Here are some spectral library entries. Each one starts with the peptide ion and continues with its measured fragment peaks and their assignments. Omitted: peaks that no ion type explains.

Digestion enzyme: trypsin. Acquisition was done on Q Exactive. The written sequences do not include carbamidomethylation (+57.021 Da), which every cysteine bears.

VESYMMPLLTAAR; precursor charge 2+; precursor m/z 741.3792
102.055;0.234(imm. E) 104.053;0.230(imm. M)
136.076;0.580(imm. Y) 175.119;0.355(y1)
183.149;0.046(internal PL-CO) 187.145;0.040(internal LT-CO)
199.071;0.063(internal ES-H2O) 199.180;0.381(internal LL-CO)
201.123;1.000(a2) 211.144;0.109(internal PL)
215.140;0.041(internal LT) 217.082;0.041(internal ES)
223.108;0.294(internal SY-CO) 227.175;0.130(internal LL)
229.118;0.891(b2) 251.102;0.355(internal SY)
295.111;0.064(internal YM) 298.140;0.404(b3-H2O)
316.150;0.384(b3) 317.193;0.060(y3)
362.134;0.160(internal ESY-H2O) 364.133;0.054(internal SYM-H2O)
380.145;0.148(internal ESY) 382.143;0.198(internal SYM)
418.240;0.148(y4) 461.203;0.054(b4-H2O)
511.185;0.060(internal ESYM) 531.325;0.062(y5)
644.409;0.047(y6) 872.502;0.915(y8)
1003.543;0.750(y9) 1166.605;0.265(y10)
1253.637;0.583(y11)
ID confidence: 99%

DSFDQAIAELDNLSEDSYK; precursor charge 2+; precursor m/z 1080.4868
203.066;0.279(b2) 244.093;0.288(internal DQ)
263.103;0.092(internal FD) 310.175;0.102(y2)
315.130;0.217(internal DQA) 332.124;0.335(b3-H2O)
350.134;0.080(b3) 391.161;0.091(internal FDQ)
397.208;0.118(y3) 428.214;0.066(internal DQAI)
465.162;0.123(b4) 512.235;0.222(y4)
593.220;0.100(b5) 646.246;0.266(b6-H2O)
664.258;0.423(b6) 710.304;0.055(y6-H2O)
728.309;0.445(y6) 777.343;0.064(b7)
841.393;0.070(y7) 955.436;0.356(y8)
1070.461;0.407(y9) 1183.552;0.451(y10)
1294.576;0.103(y11-H2O) 1312.589;0.318(y11)
1383.629;1.000(y12) 1496.709;0.291(y13)
1497.712;0.320(y13 M+1) 1567.750;0.212(y14)
ID confidence: 99%

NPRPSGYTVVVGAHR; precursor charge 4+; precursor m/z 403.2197
136.076;1.000(imm. Y) 158.093;0.049(y1-NH3)
175.119;0.532(y1) 195.077;0.050(b2-NH3)
440.237;0.726(y4) 539.305;0.501(y5)
609.312;0.095(b6) 638.373;0.175(y6)
772.373;0.047(b7) 873.420;0.038(b8)
ID confidence: 99%

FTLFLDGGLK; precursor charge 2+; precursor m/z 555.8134
84.081;0.042(imm. K-NH3) 86.097;0.481(imm. L/I)
120.081;1.000(imm. F) 129.102;0.057(y1-H2O)
130.087;0.034(y1-NH3) 147.113;0.043(y1)
187.144;0.019(internal TL-CO) 197.128;0.012(internal TL-H2O)
215.140;0.012(internal TL) 221.129;0.141(a2)
231.113;0.078(b2-H2O) 249.123;0.055(b2)
344.197;0.036(b3-H2O) 374.240;0.068(y4)
489.267;0.053(y5) 602.351;0.076(y6)
749.420;0.101(y7) 862.504;0.109(y8)
963.551;0.011(y9)
ID confidence: 99%

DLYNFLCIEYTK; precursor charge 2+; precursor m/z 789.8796
120.081;0.175(imm. F) 129.102;0.120(y1-H2O)
130.086;0.025(y1-NH3) 133.043;0.027(imm. C(cam))
136.076;1.000(imm. Y) 147.113;0.142(y1)
201.123;0.565(a2) 215.139;0.031(internal IE-CO)
229.118;0.317(b2) 234.124;0.028(internal NF-CO)
243.134;0.038(internal IE) 246.127;0.029(internal LC-CO)
248.160;0.123(y2) 262.119;0.036(internal NF)
274.122;0.067(internal LC) 278.113;0.197(internal YN)
375.202;0.030(internal NFL) 392.181;0.034(b3)
403.165;0.076(internal CIE) 411.224;0.147(y3)
425.182;0.063(internal YNF) 506.224;0.029(b4)
516.249;0.025(internal LCIE) 540.267;0.123(y4)
653.291;0.030(b5) 653.350;0.100(y5)
813.382;0.217(y6) 926.464;0.203(y7)
1073.532;0.148(y8) 1187.575;0.136(y9)
1350.636;0.039(y10)
ID confidence: 99%